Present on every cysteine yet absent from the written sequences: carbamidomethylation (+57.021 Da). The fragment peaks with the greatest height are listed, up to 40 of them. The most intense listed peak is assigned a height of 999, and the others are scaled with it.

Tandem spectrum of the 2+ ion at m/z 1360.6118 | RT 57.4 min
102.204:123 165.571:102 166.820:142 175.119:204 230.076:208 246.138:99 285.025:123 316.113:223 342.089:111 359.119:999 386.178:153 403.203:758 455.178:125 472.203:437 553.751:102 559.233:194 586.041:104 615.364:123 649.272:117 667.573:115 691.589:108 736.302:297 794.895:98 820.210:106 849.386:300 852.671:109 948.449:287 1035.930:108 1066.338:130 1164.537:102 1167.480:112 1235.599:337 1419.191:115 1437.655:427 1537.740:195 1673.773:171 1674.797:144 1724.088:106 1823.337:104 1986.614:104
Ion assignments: y1+ 175.119 | b2+ 230.076 | b3+ 359.119 | y3-NH3+ 386.178 | y3+ 403.203 | b4+ 472.203 | b5+ 559.233 | y5+ 649.272 | y6+ 736.302 | y7+ 849.386 | y8+ 948.449 | b10-NH3+ 1167.480 | y11+ 1235.599 | y13+ 1437.655 | y15+ 1673.773
Rank 1: [Carbamyl]-DAELSQMQTHVSDTSVVLSMDNNR, 99%
Modifications: carbamylation on the N-terminus
Chemical formula: C108H178N34O44S2
Calculated mass: 2719.2178 Da
Precursor error: -3.2 ppm

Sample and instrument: The sample was sourced from Homo sapiens. Sample conditions: clinical group: histologically normal; time: adult; material: esophagus; extract: SDS-PAGE gel protein fractionation; method: gel fractionation, LTQ Orbitrap Velos; fraction: 11. Tandem mass spectra were obtained by HCD.